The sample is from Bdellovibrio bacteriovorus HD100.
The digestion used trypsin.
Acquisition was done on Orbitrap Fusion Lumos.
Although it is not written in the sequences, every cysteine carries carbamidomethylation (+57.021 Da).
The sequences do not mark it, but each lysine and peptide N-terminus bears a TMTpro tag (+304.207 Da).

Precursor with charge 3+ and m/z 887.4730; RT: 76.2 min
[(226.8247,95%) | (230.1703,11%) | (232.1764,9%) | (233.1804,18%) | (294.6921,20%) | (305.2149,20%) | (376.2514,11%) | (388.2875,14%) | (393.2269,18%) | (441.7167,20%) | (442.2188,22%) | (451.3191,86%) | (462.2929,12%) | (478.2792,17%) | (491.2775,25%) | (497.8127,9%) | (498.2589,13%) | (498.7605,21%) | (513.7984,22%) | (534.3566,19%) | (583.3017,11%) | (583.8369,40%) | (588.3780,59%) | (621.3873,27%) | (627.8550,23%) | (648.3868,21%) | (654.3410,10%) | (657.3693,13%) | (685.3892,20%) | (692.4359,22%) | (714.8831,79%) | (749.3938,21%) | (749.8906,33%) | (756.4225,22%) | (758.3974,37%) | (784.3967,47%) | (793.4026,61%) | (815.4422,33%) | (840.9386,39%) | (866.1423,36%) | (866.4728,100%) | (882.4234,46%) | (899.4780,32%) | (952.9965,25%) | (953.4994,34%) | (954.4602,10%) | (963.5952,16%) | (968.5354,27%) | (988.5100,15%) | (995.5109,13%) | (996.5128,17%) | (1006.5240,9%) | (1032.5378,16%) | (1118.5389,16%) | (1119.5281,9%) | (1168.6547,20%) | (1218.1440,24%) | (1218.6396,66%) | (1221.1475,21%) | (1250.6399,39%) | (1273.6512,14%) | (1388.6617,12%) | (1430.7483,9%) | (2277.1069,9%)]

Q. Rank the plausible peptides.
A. ADKAGDFDSLFEASM(ox)K
Estimated confidence: 0.99
Also possible: nothing close

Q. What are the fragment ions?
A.
- y1, 451.3191
- y3, 685.3892
- y4, 756.4225
- y6, 1032.5378
- b1, 376.2514
- b2, 491.2775
- b3++, 462.2929
- b4++, 497.8127
- b6++, 583.8369
- b7++, 657.3693
- b8++, 714.8831
- b9++, 758.3974
- b12++, 952.9965
- b13++, 988.5100
- y2-CH4SO, 534.3566
- y3-CH4SO, 621.3873
- y6-CH4SO, 968.5354
- y8-CH4SO, 1168.6547
- y10-CH4SO, 1430.7483
- b9-H2O++, 749.3938
- b9-NH3++, 749.8906
- precursor-CH4SO+++, 866.1423
- cleaved tag, 305.2149
- precursor-CH4SO+++ M+1, 866.4728
- b12++ M+1, 953.4994
Apparently also in the isolation window: YDANNIYLAAQYTQTYNATR, 3+, precursor 886.78. Ions: b2 583.3017, b3 654.3410, b5 882.4234, y8 954.4602, b6 995.5109